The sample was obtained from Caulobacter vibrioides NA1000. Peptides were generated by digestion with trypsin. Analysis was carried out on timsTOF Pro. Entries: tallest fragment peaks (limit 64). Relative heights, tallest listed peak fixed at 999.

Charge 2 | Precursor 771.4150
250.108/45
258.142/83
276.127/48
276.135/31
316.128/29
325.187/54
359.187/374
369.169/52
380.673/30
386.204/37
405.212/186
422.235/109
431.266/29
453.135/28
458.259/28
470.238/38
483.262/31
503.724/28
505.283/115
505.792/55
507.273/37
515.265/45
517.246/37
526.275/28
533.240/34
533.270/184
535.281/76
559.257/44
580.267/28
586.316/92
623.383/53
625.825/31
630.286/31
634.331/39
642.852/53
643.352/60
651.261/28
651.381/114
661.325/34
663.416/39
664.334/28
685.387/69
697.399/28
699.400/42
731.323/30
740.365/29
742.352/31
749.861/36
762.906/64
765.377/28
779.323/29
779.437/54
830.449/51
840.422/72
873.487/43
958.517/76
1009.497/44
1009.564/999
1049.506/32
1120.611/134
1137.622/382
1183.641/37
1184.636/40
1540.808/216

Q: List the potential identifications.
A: SGLFQPLNVAGVPDK (confidence 0.99)

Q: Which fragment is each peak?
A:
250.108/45 [?]
258.142/83 [b3]
276.127/48 [?]
276.135/31 [int. FQ]
316.128/29 [?]
325.187/54 [int. PLN]
359.187/374 [y3]
369.169/52 [?]
380.673/30 [?]
386.204/37 [?]
405.212/186 [b4]
422.235/109 [?]
431.266/29 [?]
453.135/28 [?]
458.259/28 [y4]
470.238/38 [?]
483.262/31 [?]
503.724/28 [?]
505.283/115 [y10 2+]
505.792/55 [?]
507.273/37 [?]
515.265/45 [b5-H2O]
517.246/37 [?]
526.275/28 [?]
533.240/34 [?]
533.270/184 [b5]
535.281/76 [?]
559.257/44 [?]
580.267/28 [?]
586.316/92 [y6]
623.383/53 [?]
625.825/31 [?]
630.286/31 [?]
634.331/39 [y12-NH3 2+]
642.852/53 [y12 2+]
643.352/60 [y12 2+ 13C]
651.261/28 [?]
651.381/114 [?]
661.325/34 [?]
663.416/39 [?]
664.334/28 [?]
685.387/69 [y7]
697.399/28 [?]
699.400/42 [y13 2+]
731.323/30 [?]
740.365/29 [?]
742.352/31 [?]
749.861/36 [?]
762.906/64 [parent-NH3 2+]
765.377/28 [?]
779.323/29 [?]
779.437/54 [?]
830.449/51 [?]
840.422/72 [b8-NH3]
873.487/43 [?]
958.517/76 [?]
1009.497/44 [?]
1009.564/999 [y10]
1049.506/32 [?]
1120.611/134 [y11-NH3]
1137.622/382 [y11]
1183.641/37 [b12]
1184.636/40 [b12 13C]
1540.808/216 [?]

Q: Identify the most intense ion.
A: m/z 1009.564: y10, the last 10 residues (PLNVAGVPDK), charge 1+.